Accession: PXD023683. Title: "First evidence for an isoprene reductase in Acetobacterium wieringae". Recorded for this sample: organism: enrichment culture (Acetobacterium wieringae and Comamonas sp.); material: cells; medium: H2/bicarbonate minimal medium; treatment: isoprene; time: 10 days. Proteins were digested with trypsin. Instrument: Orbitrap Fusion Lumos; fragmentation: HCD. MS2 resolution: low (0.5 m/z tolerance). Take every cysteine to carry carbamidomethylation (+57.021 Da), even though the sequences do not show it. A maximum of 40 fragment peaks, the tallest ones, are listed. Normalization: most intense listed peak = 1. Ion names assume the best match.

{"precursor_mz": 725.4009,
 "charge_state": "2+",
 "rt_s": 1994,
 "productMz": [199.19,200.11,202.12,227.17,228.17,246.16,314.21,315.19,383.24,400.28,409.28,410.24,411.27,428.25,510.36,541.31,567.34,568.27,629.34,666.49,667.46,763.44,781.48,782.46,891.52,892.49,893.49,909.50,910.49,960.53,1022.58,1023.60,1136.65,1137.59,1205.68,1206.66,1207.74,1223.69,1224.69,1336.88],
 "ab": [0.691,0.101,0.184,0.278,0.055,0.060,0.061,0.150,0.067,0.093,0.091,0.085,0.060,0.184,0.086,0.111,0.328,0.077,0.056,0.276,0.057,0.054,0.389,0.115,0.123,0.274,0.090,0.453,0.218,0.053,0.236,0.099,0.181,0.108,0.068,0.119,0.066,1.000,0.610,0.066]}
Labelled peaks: 246.16 [y2] | 409.28 [y3] | 510.36 [y4] | 567.34 [y5] | 666.49 [y6] | 781.48 [y7] | 909.50 [y8] | 1022.58 [y9] | 1136.65 [y10] | 1223.69 [y11] | 1336.88 [y12] | 227.17 [b2] | 314.21 [b3] | 428.25 [b4] | 541.31 [b5] | 763.44 [y7-H2O] | 891.52 [y8-H2O] | 892.49 [y8-NH3] | 1205.68 [y11-H2O] | 1206.66 [y11-NH3] | 199.19 [a2] | 400.28 [a4] | 568.27 [y5 isotope] | 667.46 [y6 isotope] | 782.46 [y7 isotope] | 893.49 [y8-NH3 isotope] | 910.49 [y8 isotope] | 1137.59 [y10 isotope] | 1207.74 [y11-NH3 isotope] | 1224.69 [y11 isotope]
What it could be: {"IISNIQDVGTYVK": 0.99}
Elemental formula: C65H108N16O21
Calculated mass: 1448.7875 Da
Matched intensity: 88%
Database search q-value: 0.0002
Measured neutral mass: 1448.787 Da
Order not shown by the fragments: V12-K13